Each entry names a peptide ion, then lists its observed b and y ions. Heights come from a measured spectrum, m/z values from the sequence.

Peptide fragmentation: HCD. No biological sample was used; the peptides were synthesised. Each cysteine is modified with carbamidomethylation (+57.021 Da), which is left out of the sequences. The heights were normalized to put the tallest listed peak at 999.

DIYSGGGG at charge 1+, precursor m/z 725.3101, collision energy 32
133.061	320	y2
190.082	490	y3
229.118	999	b2
247.104	460	y4
334.136	719	y5
392.182	480	b3
497.199	450	y6
593.257	60	b6

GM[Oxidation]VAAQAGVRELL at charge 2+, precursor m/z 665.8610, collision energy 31
132.102	150	y1
205.064	999	b2
245.186	80	y2
304.133	759	b3
375.170	290	b4
443.261	30	y8^2
446.207	180	b5
479.250	50	b10^2
530.330	250	y4
543.772	160	b11^2
574.265	110	b6
600.314	90	b12^2
629.398	60	y5
645.302	60	b7
686.420	529	y6
702.324	40	b8
757.457	669	y7
801.392	40	b9
885.515	619	y8
956.552	919	y9
1027.589	729	y10
1086.536	90	b11
1126.658	310	y11

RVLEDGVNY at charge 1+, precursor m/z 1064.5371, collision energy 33
256.177	20	b2
296.124	10	y2
369.261	20	b3
498.303	110	b4
613.330	999	b5
670.352	30	b6
769.420	40	b7
883.463	70	b8

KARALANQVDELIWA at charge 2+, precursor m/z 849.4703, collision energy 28
276.134	340	y2
389.218	60	y3
427.254	20	b8^2
476.788	30	b9^2
534.301	100	b10^2
540.362	30	b5
598.823	380	b11^2
611.399	30	b6
655.365	999	b12^2
711.907	949	b13^2
725.442	20	b7
804.946	300	b14^2
853.500	40	b8
952.569	50	b9
1067.596	60	b10
1196.638	50	b11
1309.722	130	b12
1422.806	240	b13